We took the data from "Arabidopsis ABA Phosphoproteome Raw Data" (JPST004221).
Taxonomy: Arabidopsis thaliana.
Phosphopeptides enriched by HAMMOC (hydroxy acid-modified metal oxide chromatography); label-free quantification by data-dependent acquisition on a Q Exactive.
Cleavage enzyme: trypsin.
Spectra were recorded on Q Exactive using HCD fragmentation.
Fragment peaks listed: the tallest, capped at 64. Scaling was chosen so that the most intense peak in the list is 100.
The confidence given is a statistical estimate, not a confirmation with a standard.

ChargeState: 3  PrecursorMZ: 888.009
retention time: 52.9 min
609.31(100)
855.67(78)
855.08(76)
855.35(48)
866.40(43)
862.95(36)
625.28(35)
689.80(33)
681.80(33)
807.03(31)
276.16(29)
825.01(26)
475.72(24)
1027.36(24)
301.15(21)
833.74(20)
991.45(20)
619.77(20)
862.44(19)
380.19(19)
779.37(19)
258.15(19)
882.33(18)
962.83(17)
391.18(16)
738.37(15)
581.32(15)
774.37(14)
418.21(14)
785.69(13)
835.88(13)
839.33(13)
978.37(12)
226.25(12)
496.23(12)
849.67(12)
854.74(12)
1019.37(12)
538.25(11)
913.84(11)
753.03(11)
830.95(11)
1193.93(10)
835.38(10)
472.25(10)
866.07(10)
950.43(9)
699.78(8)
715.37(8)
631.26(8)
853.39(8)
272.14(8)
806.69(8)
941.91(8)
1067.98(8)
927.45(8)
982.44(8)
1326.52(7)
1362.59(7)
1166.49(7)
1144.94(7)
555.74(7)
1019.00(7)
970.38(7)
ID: RDLSHPEDC[+57.0215]QC[+57.0215]S[+79.9663]DEDISFDEK (99%)
Chemical formula: C103H157N30O47PS2
Observed mass: 2661.005 Da
Residues whose order the peaks leave open: R1-D2, L3-S4, P6-E7, S12-D13, E20-K21
Labelled peaks: y(2) at 276.16, y(3) at 391.18, y(4) at 538.25, y(5) at 625.28, y(6) at 738.37, y(7) at 853.39, y(8) at 982.44, y(16) 2+ at 1027.36, b(2) at 272.14, b(4) at 472.25, b(5) at 609.31, b(7) 2+ at 418.21, b(8) at 950.43, b(8) 2+ at 475.72, b(9) 2+ at 555.74, b(10) 2+ at 619.77, b(11) 2+ at 699.78, b(15) 2+ at 962.83, b(16) 2+ at 1019.37, b(19) 2+ at 1193.93, y(2)-H2O at 258.15, y(7)-H2O at 835.38, y(10)-H3PO4 at 1166.49, y(11)-H3PO4 at 1326.52, y(16)-H3PO4 2+ at 978.37, b(15)-H3PO4 2+ at 913.84, b(16)-H3PO4 2+ at 970.38, b(19)-H3PO4 2+ at 1144.94, a(5) at 581.32, parent-H3PO4 3+ at 855.35, parent-NH3 3+ at 882.33